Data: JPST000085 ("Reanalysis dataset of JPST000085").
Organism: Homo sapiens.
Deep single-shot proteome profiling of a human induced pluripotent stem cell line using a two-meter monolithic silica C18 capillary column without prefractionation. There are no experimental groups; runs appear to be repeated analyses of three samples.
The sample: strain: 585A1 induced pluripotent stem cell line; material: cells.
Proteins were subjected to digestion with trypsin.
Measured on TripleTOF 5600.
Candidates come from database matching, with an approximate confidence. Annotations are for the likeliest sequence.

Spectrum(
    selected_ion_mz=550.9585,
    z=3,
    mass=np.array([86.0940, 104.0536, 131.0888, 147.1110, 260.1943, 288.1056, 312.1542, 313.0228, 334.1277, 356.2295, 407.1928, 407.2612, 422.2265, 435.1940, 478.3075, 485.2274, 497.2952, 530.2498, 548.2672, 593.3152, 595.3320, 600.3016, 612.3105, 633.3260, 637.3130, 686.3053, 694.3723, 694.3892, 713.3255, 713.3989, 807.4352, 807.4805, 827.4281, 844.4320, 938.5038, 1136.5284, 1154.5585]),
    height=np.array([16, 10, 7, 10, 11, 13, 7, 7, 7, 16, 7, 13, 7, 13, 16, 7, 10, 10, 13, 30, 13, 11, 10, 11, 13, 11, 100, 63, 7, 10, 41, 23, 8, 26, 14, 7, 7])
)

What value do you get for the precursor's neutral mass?
The calculation (m/z − 1.00728) × 3 returns 1649.854 Da.

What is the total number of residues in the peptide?
The peptide has 15 residues.

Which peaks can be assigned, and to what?
694.37 -> y6+, 593.32 -> y5+, 844.43 -> b8+, 86.09 -> imm. L/I, 478.31 -> y4+, 938.50 -> y8+, 407.26 -> y3+, 260.19 -> y2+, 104.05 -> imm. M, 147.11 -> y1+, 497.30 -> b5+, 1154.56 -> y10+

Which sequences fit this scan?
VGNIIDTMITDAFLK
Probability correct: 99%
Other candidates: none

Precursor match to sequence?
That is an error of -9.8 ppm, since the calculated m/z is 550.9639.

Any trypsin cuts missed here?
No, none.

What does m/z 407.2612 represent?
The ion at m/z 407.2612 is y3+, corresponding to the last 3 residues (FLK), charge 1+.

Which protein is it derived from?
Deoxynucleoside triphosphate triphosphohydrolase SAMHD1 (SAMHD1, Q9Y3Z3), residues 378 to 392.